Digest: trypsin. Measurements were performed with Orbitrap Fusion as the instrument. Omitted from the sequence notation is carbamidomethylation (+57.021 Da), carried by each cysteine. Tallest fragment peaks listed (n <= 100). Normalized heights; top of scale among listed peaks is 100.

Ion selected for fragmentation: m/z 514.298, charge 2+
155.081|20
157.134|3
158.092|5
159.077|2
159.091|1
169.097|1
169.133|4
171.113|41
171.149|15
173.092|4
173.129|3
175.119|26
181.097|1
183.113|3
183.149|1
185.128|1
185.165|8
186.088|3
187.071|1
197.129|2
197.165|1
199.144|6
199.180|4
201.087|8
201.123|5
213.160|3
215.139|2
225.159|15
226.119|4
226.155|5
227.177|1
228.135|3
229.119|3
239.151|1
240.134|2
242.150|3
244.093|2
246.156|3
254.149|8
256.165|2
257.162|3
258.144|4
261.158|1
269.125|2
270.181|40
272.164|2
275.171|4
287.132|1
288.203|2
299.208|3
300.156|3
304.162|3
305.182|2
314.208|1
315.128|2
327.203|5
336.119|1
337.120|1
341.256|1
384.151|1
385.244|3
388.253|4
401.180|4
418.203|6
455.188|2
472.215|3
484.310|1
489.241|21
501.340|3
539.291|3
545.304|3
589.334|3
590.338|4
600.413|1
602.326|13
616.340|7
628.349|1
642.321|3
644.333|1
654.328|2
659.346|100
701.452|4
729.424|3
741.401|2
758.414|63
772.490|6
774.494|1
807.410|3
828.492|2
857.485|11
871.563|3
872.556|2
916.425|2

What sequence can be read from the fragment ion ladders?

The precursor ion (m/z 514.298, charge 2+) has a neutral mass of 1026.581 Da.

y ions, from the C-terminus, starting at water plus a proton (19.018):
y1 175.119: +156.101 = R
y2 304.162: +129.043 = E
y3 418.203: +114.041 = N
y4 489.241: +71.038 = A
y5 602.326: +113.085 = L/I
y6 659.346: +57.020 = G
y7 758.414: +99.068 = V
y8 857.485: +99.071 = V
From the last y ion to the whole peptide (MH+): 170.10 = a mass that would fit A + V, or G + L/I

Reading from the N-terminal end, the b series starts at a proton (1.007):
b2 171.113: +170.106 = a mass that would fit A + V, or G + L/I
b3 270.181: +99.068 = V

From these steps alone: [170.106]VVGLANER. Mass does not tell L from I, so L stands for either.

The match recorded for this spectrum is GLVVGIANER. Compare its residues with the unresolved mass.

170.106 Da is GL, whose residues add up to 170.106.
Calculated mass 1026.582 Da; observed 1026.581 Da.

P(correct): 0.99
What each peak is: 659.346 [y6], 758.414 [y7], 171.113 [b2], 270.181 [b3], 175.119 [y1], 489.241 [y4], 171.149 [int VV-CO], 602.326 [y5], 857.485 [y8], 185.165 [int LV-CO], 418.203 [y3], 199.144 [int VV], 158.092 [y1-NH3], 401.180 [y3-NH3], 642.321 [y6-NH3], 242.150 [int GIA], 213.160 [int LV], 304.162 [y2], 186.088 [int AN], 157.134 [int IA-CO], 472.215 [y4-NH3], 244.093 [int NE], 256.165 [int VVG], 315.128 [int ANE], 287.132 [y2-NH3], 185.128 [int IA]
Likely also present: GPVATVLIQK, charge 2, m/z 513.32; its peaks: 155.081 [b2], 254.149 [b3], 275.171 [y2], 388.253 [y3], 501.340 [y4], 701.452 [y6], 772.490 [y7], 871.563 [y8]